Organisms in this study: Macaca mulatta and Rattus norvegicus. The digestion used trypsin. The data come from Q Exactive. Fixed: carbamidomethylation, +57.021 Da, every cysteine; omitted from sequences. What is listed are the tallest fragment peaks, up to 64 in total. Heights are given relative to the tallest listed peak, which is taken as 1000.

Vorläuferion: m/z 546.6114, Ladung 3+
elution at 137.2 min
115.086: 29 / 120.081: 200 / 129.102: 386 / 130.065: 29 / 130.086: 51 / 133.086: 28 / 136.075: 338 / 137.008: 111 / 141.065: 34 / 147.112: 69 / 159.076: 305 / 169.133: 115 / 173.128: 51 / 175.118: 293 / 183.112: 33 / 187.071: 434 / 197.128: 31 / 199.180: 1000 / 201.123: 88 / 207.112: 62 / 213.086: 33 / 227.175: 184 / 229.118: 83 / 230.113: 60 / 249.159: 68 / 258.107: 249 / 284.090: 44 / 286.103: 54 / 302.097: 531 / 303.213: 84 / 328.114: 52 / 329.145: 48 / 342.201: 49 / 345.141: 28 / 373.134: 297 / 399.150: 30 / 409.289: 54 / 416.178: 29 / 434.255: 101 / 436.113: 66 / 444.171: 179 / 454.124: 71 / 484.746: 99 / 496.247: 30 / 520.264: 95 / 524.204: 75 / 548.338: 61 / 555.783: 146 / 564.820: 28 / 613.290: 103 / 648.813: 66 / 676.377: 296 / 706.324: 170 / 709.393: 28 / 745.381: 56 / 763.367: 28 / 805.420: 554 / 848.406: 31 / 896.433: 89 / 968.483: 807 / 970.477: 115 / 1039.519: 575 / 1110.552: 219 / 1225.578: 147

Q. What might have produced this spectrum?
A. LLDADAAYEELMKR - 99%

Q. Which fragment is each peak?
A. 175.118: y1, 303.213: y2, 434.255: y3, 676.377: y5, 805.420: y6, 968.483: y7, 484.746: y7(2+), 1039.519: y8, 520.264: y8(2+), 1110.552: y9, 555.783: y9(2+), 1225.578: y10, 613.290: y10(2+), 648.813: y11(2+), 706.324: y12(2+), 227.175: b2, 342.201: b3, 199.180: a2, 159.076: internal DA-28, 187.071: internal DA, 201.123: internal LD-28, 229.118: internal LD, 258.107: internal ADA, 302.097: internal DAD, 329.145: internal ADAA, 373.134: internal DADA, 136.075: imm Y

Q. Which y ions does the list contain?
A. y1, y2, y3, y5, y6, y7, y8, y9, y10, y11 and y12.

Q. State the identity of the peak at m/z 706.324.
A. The peak at m/z 706.324 is assigned to y12(2+), which represents the last 12 residues (DADAAYEELMKR), charge 2+.

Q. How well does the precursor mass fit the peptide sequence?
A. Calculation gives m/z 546.6116, hence an error of -0.4 ppm.

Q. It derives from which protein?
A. Protein piccolo (PCLO, F7HKA9, Macaca mulatta), residues 2036 to 2049 (not unique: other genes encoding it, 1).